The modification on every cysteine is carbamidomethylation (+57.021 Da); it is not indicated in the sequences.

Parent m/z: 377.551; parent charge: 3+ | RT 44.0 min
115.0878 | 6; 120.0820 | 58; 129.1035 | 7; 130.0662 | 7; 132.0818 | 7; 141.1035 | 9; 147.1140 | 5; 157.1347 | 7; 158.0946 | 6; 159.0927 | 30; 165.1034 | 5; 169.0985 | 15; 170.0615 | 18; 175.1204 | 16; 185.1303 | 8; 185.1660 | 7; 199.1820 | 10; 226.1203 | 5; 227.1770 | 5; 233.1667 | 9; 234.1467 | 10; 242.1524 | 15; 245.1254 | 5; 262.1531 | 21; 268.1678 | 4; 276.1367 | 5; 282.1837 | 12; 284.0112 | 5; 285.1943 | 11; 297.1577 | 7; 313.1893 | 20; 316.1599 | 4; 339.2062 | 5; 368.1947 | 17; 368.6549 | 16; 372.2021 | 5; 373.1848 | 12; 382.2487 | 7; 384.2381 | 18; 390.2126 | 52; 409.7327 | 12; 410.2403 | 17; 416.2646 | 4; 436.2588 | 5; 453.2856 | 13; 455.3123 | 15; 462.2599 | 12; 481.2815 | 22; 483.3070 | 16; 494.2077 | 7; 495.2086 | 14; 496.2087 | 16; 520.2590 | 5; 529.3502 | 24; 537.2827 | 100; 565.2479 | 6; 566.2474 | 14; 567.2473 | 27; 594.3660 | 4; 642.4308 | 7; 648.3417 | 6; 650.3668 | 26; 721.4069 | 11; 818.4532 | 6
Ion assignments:
175.12 y1 +R
262.15 y2 +S
390.21 y3 +Q
537.28 y4 +F
650.37 y5 +L
721.41 y6 +A
818.45 y7 +P
409.73 y7^2+
185.13 b2 +IA
242.15 b3 +G
313.19 b4 +A
410.24 b5 +P
481.28 b6 +A
594.37 b7 +L
158.09 y1-NH3
245.13 y2-NH3
372.20 y3-H2O
373.18 y3-NH3
520.26 y4-NH3
157.13 a2
285.19 a4
382.25 a5
453.29 a6
141.10 internal-AP-CO
169.10 internal-AP
226.12 internal-GAP
276.14 internal-FQ
282.18 internal-PAL
297.16 internal-AGAP
120.08 immonium F
Leading candidate: IAGAPALFQSR [99%]
Modifications: none
Molecular formula: C51H83N15O14
Intensity explained: 58%
Bond coverage: 9 of 10
Source protein: Zinc finger and SCAN domain-containing protein 20 (ZSCAN20, P17040)
Taxon: Homo sapiens
Measured neutral mass: 1129.631 Da
Residues whose order the peaks leave open: I1-A2

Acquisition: Source species: Homo sapiens. The proteins had been digested by trypsin. The experiment used HCD for fragmentation.